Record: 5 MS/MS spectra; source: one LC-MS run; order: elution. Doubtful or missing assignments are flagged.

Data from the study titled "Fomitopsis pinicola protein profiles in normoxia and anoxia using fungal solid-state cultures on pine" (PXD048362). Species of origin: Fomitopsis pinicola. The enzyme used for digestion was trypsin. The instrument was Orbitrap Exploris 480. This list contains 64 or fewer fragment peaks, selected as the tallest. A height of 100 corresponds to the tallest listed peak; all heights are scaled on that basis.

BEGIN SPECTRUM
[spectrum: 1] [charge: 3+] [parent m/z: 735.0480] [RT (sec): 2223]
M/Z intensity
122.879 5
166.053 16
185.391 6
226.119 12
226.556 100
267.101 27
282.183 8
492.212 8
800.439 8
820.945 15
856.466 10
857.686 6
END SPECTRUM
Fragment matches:
- 166.05: y1
- 267.10: y2
- 492.21: y4
- 282.18: b3
- 820.95: b16++
- 856.47: b17++
Match: IPALPRPAHTVSTQGNAPQTM[Oxidation]
Conf.: 90%

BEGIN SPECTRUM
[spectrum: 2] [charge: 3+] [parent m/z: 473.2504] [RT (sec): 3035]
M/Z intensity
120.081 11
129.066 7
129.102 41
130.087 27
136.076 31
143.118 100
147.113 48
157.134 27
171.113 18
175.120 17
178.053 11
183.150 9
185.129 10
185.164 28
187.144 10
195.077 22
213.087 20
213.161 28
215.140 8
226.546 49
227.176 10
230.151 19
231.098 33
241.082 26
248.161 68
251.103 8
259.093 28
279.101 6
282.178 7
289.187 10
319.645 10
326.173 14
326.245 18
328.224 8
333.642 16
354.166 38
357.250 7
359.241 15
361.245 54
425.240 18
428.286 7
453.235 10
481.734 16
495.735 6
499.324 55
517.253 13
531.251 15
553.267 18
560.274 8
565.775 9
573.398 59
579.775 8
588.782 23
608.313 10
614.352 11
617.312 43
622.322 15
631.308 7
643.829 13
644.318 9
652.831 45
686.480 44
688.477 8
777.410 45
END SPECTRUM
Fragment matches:
- 147.11: y1
- 357.25: y3
- 428.29: y4
- 617.31: y13++
- 652.83: y14++
- 185.13: b2
- 129.10: y1-H2O
- 130.09: y1-NH3
- 608.31: y13-H2O++
- 643.83: y14-H2O++
- 644.32: y14-NH3++
- 157.13: a2
Match: IASGIGEAPGVAPLK, carrying a calcium ion in place of two protons (+37.947 Da) at an undetermined site
Conf.: 40%

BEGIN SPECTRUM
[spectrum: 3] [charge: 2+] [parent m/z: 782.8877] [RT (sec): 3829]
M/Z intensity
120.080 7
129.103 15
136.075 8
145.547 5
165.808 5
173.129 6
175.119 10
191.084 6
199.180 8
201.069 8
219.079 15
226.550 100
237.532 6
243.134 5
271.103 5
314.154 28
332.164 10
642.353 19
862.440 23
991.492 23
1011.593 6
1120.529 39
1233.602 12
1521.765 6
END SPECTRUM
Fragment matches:
- 175.12: y1
- 642.35: y5
- 862.44: y7
- 991.49: y8
- 1120.53: y9
- 1233.60: y10
- 219.08: b2
- 332.16: b3
- 201.07: b2-H2O
- 314.15: b3-H2O
- 191.08: a2
- 243.13: int. IE
- 136.08: imm Y
Match: MSLIEEGYPQ[Deamidated]QIR
Conf.: 50%
Alternatives: MSLIEEGYPQQ[Deamidated]IR, probability 45%

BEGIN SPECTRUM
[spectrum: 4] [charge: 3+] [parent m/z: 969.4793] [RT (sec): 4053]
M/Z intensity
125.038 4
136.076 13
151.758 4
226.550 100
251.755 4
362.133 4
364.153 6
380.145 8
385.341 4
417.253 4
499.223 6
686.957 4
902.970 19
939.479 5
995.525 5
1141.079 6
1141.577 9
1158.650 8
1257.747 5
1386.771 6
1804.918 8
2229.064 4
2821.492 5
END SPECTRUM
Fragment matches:
- 417.25: y3
- 1158.65: y10
- 1386.77: y12
- 1804.92: y16
- 902.97: y16++
- 995.53: y18++
- 1141.08: y20++
- 380.15: b3
- 362.13: b3-H2O
- 364.15: int. TDF
- 136.08: imm Y
- 1141.58: y20++ isotope
Match: YTDFVYQNAPGTYEVTSPTNKIE[Methyl]VR
Conf.: 30%
Alternatives: YTDFVYQNAPGTYEVTSPTNKIEVR[Methyl], probability 5%

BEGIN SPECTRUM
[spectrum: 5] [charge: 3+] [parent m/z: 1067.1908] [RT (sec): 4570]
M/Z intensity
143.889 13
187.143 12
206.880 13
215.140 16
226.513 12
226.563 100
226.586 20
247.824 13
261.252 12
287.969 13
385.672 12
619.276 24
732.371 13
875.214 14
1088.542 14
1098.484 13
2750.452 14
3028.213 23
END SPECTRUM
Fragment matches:
- 619.28: y5
- 732.37: y6
- 1088.54: y9
- 215.14: b2
- 187.14: a2
Match: TLATLAVTHPQSVAAC[Carbamidomethyl]NM[Oxidation]DLENLISDQNR with an M+1 precursor
Conf.: 60%